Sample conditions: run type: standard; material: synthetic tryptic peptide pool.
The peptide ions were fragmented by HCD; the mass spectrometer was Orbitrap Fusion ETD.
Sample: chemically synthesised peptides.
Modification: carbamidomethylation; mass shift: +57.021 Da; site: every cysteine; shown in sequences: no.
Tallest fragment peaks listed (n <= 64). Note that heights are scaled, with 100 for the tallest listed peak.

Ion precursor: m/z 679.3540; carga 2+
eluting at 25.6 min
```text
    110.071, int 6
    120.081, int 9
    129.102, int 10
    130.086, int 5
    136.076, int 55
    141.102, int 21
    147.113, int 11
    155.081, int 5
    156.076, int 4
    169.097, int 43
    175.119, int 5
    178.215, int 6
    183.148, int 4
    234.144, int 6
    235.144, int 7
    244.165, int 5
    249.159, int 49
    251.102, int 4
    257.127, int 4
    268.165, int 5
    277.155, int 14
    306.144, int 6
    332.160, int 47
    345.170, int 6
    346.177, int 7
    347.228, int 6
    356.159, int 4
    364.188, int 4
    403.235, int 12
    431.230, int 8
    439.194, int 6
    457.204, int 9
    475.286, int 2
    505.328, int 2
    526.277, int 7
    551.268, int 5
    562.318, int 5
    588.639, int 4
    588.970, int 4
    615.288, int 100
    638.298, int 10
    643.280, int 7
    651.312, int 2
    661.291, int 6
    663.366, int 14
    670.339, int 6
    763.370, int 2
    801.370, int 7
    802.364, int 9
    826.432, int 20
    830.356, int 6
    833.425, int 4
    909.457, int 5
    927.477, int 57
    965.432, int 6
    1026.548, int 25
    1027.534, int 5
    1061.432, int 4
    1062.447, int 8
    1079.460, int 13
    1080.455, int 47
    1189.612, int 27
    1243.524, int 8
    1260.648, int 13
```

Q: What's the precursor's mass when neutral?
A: 1356.693 Da = 2 × (m/z − 1.00728).

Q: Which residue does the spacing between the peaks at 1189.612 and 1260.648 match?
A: The spacing comes out at 71.036. That corresponds to alanine (A), residue mass 71.037.

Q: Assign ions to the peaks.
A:
y1 +K	147.113
y3 +TV	347.228
y4 +Q	475.286
y5 +S	562.318
y6 +T	663.366
y7 +Y	826.432
y8 +T	927.477
y9 +V	1026.548
y10 +Y	1189.612
y11 +A	1260.648
b2 +PA	169.097
b3 +Y	332.160
b4 +V	431.230
y1-H2O	129.102
y1-NH3	130.086
a2	141.102
a4	403.235
int. YVT-H2O	346.177
int. YVT	364.188
Imm-Y	136.076

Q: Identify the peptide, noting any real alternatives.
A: PAYVTYTSQTVK
ID confidence: 0.99

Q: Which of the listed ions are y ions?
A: y1, y3, y4, y5, y6, y7, y8, y9, y10 and y11.

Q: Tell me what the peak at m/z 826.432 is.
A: The ion observed at m/z 826.432 is y7. It represents the last 7 residues (YTSQTVK), charge 1+.

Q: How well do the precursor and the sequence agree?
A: Using the theoretical m/z of 679.3535, one obtains an error of +0.7 ppm.

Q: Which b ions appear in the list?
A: b2, b3 and b4.